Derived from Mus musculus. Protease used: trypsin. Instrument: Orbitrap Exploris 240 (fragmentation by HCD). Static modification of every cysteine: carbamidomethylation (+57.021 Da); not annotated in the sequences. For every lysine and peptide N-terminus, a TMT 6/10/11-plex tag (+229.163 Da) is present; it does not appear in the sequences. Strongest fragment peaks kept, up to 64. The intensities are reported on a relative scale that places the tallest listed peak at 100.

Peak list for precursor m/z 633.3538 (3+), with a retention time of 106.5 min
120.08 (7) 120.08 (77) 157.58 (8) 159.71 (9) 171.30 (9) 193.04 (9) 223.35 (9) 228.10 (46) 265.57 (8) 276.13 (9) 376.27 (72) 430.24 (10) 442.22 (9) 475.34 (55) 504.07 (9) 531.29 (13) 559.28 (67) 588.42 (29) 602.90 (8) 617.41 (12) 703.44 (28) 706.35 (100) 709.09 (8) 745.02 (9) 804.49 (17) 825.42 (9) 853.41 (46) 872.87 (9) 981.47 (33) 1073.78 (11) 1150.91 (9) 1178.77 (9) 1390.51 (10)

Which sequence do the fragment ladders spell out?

For the precursor at m/z 633.3538 in charge state 3+, the neutral mass is 1897.040 Da.

We read the y series from the C-terminus, starting from water plus a proton (19.018):
y1 376.27: +357.25 = K(+229.16)
y2 475.34: +99.07 = V
y3 588.42: +113.08 = L/I
y4 703.44: +115.02 = D
y5 804.49: +101.05 = T
Intact peptide (MH+) less the final y ion: 1093.56 = a stretch that the mass alone does not identify

b ladder (N-terminus first), start = proton (1.007):
b2 430.24: +429.23 = a gap consistent with A + E, after taking off the terminal +229.16
b3 559.28: +129.04 = E
b4 706.35: +147.07 = F
b5 853.41: +147.06 = F
b6 981.47: +128.06 = Q

The complement of y 804.49 lies 113.09 from b 981.47: L/I

Reading, N- to C-terminus: (429.23 Da)EFFQLTDLVK (unresolved stretches are given as masses). Leu and Ile weigh the same, so both are written L.

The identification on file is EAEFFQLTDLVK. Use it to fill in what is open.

The gap of 429.23 is [TMT6plex]-EA, calculated 429.243.
Its calculated mass is 1897.060 Da, and the precursor gives 1897.040.

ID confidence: firm
Peak identities: immonium F 120.08; internal FQ 276.13; y1 376.27; b2 430.24; y2 475.34; a3 531.29; b3 559.28; y3 588.42; y4 703.44; b4 706.35; y5 804.49; a5 825.42; b5 853.41; b6 981.47